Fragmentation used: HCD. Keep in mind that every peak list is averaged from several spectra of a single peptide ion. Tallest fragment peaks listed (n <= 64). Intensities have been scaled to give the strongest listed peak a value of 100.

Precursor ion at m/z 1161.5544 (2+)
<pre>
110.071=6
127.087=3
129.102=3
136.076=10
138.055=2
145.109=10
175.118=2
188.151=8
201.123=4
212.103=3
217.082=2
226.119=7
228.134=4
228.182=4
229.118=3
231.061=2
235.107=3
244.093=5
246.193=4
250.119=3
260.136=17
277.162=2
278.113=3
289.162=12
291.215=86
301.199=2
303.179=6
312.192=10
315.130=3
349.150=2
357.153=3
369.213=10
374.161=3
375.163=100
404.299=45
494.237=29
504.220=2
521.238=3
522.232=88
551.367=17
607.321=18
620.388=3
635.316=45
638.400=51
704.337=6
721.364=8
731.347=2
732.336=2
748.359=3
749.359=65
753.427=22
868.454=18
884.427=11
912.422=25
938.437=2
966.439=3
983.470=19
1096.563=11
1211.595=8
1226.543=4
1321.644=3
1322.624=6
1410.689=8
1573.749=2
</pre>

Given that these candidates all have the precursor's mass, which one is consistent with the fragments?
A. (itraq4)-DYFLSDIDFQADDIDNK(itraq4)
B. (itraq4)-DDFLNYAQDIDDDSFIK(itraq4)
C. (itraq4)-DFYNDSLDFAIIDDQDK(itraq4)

B

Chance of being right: 0.99
Fragment assignments: 291.215 y(1), 404.299 y(2), 551.367 y(3), 638.400 y(4), 753.427 y(5), 868.454 y(6), 1096.563 y(8), 1211.595 y(9), 1410.689 y(11), 1573.749 y(12), 260.136 b(1), 375.163 b(2), 522.232 b(3), 635.316 b(4), 749.359 b(5), 912.422 b(6), 1226.543 b(9), 620.388 y(4)-H2O, 357.153 b(2)-H2O, 504.220 b(3)-H2O, 731.347 b(5)-H2O, 732.336 b(5)-NH3, 966.439 b(7)-NH3, 494.237 a(3), 607.321 a(4), 721.364 a(5), 884.427 a(6), 201.123 int DI-CO, 228.134 int LN, 229.118 int DI, 231.061 int DD, 235.107 int YA, 244.093 int QD, 250.119 int NY-CO, 278.113 int NY, 315.130 int AQD, 349.150 int NYA, 136.076 immonium Y, 145.109 tag ion